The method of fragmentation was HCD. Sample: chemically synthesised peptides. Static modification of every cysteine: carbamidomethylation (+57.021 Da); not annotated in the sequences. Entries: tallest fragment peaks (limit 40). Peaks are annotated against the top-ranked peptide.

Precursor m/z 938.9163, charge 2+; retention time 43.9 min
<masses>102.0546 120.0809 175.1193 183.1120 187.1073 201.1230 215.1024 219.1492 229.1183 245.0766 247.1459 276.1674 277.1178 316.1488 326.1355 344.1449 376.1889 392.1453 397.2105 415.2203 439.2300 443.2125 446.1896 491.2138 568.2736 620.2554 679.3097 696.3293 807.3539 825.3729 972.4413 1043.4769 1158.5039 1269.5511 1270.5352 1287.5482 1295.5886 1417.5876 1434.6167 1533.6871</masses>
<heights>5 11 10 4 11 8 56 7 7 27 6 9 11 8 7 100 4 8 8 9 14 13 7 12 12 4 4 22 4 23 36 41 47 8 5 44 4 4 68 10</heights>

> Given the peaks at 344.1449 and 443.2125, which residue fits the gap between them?
A difference of 99.0676 is observed; it matches valine (V), residue mass 99.0684.

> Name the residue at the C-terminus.
Arginine, i.e. R.

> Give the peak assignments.
y1 175.1193; y2 276.1674; y3 439.2300; y4 568.2736; y5 696.3293; y6 825.3729; y7 972.4413; y8 1043.4769; y9 1158.5039; y10 1287.5482; y11 1434.6167; y12 1533.6871; b2 215.1024; b3 344.1449; b4 443.2125; y5-NH3 679.3097; y11-NH3 1417.5876; b3-H2O 326.1355; a2 187.1073; a3 316.1488; a4 415.2203; internal EV-CO 201.1230; internal VF-CO 219.1492; internal EV 229.1183; internal DE 245.0766; internal VF 247.1459; internal FE 277.1178; internal EVF 376.1889; internal FED 392.1453; internal DEVF 491.2138; imm(E) 102.0546; imm(F) 120.0809

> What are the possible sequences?
VDEVFEDAFEQEYTR (confidence 99%)